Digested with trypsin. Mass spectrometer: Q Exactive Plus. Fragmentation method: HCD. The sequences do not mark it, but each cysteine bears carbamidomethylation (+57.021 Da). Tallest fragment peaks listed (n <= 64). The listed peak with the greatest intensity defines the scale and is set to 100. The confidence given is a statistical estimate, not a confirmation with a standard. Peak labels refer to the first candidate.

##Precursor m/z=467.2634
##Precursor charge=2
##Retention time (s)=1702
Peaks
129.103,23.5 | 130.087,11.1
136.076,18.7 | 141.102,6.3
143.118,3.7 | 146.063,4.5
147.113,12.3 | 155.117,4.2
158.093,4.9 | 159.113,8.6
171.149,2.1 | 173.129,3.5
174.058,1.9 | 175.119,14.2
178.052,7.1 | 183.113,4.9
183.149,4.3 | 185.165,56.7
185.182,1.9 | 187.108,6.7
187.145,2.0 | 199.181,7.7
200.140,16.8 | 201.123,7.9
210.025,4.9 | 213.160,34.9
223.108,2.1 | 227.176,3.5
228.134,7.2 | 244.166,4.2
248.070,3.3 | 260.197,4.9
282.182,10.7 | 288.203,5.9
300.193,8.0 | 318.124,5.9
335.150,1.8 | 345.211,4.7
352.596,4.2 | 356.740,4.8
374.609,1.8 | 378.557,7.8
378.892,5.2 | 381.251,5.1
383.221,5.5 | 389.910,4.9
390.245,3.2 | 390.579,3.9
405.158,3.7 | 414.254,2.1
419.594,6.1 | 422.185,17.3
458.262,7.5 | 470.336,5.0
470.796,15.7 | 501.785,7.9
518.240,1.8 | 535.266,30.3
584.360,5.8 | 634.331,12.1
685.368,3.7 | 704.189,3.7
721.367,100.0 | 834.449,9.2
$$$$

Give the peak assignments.
y1 at 175.119, y2 at 335.150, y3 at 422.185, y4 at 535.266, y5 at 634.331, y6 at 721.367, y7 at 834.449, b2 at 213.160, b3 at 300.193, y1-NH3 at 158.093, y2-NH3 at 318.124, y3-NH3 at 405.158, y4-NH3 at 518.240, b3-H2O at 282.182, b4-H2O at 381.251, a2 at 185.165, prec-H2O^2 at 458.262, int(SV-CO) at 159.113, int(LS-CO) at 173.129, int(LS-H2O) at 183.113, int(SV) at 187.108, int(LS) at 201.123, int(SC) at 248.070

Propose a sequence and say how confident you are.
VLSVLSCR (99%)